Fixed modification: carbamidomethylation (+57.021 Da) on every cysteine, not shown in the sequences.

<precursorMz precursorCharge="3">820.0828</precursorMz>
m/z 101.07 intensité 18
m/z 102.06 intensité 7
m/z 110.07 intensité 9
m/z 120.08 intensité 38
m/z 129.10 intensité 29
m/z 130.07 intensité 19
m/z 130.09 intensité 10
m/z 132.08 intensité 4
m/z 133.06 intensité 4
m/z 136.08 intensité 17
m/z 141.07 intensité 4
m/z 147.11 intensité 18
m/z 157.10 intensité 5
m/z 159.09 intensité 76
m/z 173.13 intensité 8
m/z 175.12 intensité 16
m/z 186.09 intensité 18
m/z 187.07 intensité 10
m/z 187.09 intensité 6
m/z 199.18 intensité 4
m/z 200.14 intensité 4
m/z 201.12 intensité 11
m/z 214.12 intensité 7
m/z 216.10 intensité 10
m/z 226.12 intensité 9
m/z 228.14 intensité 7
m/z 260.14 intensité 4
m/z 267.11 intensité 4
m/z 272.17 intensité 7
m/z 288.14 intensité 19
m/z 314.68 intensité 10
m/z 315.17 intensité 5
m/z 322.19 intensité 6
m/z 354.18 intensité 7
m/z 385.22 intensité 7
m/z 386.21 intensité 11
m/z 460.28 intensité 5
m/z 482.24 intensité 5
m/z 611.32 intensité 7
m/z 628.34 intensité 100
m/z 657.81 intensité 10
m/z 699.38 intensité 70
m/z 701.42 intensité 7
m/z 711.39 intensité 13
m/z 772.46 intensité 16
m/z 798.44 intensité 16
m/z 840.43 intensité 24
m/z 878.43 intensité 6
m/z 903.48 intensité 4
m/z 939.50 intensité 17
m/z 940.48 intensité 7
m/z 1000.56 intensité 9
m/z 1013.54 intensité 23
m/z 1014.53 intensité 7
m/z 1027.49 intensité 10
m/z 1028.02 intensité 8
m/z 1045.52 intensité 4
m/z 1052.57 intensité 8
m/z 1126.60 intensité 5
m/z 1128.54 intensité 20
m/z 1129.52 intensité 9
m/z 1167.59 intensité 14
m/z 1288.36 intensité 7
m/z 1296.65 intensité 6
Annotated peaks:
101.07  Q immonium
102.06  E immonium
129.10  y1-H2O+
130.09  y1-NH3+
147.11  y1+
159.09  W immonium
173.13  int(LS-CO)
187.07  int(EG)
200.14  int(NL-CO)
201.12  int(LS)
216.10  int(SQ)
226.12  int(PQ)
228.14  int(NL)
260.14  a2+
288.14  b2+
314.68  y5++
315.17  int(SQV)
354.18  int(PQQ)
385.22  y3-H2O+
386.21  y3-NH3+
482.24  int(PQQQ)
611.32  y5-NH3+
628.34  y5+
699.38  y6+
1013.54  y9+
1027.49  b10-H2O+
1128.54  b11-H2O+
1129.52  b11-NH3+
Candidates, best first:
1) WTSSEGGNLLTWLSQVAPQQQK [highly likely]
Mods: none | Chemical formula: C109H168N30O35 | Calculated mass: 2457.2288 Da | Precursor error: -0.9 ppm | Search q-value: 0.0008 | Species: Trypanosoma brucei | Measured neutral mass: 2457.227 Da

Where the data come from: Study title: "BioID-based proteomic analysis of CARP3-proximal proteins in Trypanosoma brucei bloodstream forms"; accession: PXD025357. Sample organism: Trypanosoma brucei. Sample details: material: cells; time: bloodstream form. Enzymatic digestion was performed using trypsin. MS used: Q Exactive. Fragment m/z values are singly charged equivalents where a charge could be assigned, and as recorded otherwise.